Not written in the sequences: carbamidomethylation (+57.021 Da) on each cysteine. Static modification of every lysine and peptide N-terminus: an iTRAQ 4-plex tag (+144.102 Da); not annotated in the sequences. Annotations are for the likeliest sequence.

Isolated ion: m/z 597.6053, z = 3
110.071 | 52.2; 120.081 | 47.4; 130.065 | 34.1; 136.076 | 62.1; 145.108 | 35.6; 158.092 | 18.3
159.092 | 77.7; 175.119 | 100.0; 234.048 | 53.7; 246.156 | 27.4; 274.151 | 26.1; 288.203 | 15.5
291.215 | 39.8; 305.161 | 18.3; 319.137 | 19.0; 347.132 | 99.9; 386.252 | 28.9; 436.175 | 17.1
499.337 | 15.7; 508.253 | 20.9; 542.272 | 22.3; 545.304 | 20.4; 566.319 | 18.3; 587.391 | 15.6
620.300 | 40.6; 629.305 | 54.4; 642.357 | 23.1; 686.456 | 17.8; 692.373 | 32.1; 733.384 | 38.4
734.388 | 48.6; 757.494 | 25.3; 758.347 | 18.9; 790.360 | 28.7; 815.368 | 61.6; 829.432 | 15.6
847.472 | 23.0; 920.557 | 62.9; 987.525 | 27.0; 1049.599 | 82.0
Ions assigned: 175.119 -> y1 | 159.092 -> Imm-W | 136.076 -> Imm-Y | 815.368 -> y7 | 629.305 -> y5 | 120.081 -> Imm-F | 145.108 -> tag ion | 790.360 -> b6 | 542.272 -> y4 | 758.347 -> y6 | 305.161 -> y2-NH3 | 158.092 -> y1-NH3
Rank 1: NSWGSNWGESGYFR
ID confidence: 90%
Competing matches: none
Elemental formula: C78[13C]3H107N22[15N]O24
Calculated mass: 1789.7930 Da
Explained intensity: 37%
Taxon: Mus musculus
Order not fixed by the main ion series: N1-N6, G11-F13

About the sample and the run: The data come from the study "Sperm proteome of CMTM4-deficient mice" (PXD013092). Sample from Mus musculus. Experimental condition: material: sperm; itraq mix: Cmtm4 knockout and wild type. Enzyme used for proteolysis: trypsin. What were the spectra measured on? Q Exactive.